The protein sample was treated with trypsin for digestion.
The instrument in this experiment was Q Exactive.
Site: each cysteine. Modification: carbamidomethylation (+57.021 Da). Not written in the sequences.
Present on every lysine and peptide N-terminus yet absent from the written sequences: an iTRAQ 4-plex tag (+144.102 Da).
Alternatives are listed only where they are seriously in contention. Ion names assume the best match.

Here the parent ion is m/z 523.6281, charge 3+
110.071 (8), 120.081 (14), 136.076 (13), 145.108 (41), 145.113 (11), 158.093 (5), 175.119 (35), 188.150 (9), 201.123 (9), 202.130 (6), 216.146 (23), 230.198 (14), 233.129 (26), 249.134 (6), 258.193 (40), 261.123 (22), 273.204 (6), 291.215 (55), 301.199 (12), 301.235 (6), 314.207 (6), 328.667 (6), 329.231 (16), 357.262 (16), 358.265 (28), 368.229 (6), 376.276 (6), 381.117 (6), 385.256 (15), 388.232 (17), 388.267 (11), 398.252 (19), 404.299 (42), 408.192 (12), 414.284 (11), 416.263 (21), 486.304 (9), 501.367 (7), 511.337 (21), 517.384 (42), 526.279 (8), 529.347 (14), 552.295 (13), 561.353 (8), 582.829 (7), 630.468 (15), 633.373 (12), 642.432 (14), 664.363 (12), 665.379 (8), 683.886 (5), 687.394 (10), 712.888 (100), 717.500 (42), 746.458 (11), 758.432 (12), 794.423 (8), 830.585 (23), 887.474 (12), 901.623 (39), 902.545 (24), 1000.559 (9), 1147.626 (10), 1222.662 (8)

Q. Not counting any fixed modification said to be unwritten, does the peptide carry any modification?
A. No, nothing to report.

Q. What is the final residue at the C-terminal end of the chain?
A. Arginine, i.e. R.

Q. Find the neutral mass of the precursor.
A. Mass (neutral) 1567.862 Da, computed as (m/z − 1.00728) × 3.

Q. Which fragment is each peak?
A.
tag ion 145.108
y1 175.119
y6 2+ 388.232
y3 385.256
immonium F 120.081
immonium Y 136.076
b3 552.295
y6-NH3 758.432
y10 2+ 664.363
y7-NH3 887.474
y9-NH3 1147.626
y5-NH3 687.394
y8-NH3 1000.559
b5 794.423
b4 665.379
y9 2+ 582.829
y3-NH3 368.229
y1-NH3 158.093

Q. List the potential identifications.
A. PYFLEAYRPIR, almost certain

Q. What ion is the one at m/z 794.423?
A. Identity of m/z 794.423: b5 - the first 5 residues (PYFLE), charge 1+.

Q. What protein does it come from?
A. Transitional endoplasmic reticulum ATPase (Vcp, Q01853), residues 137 to 147.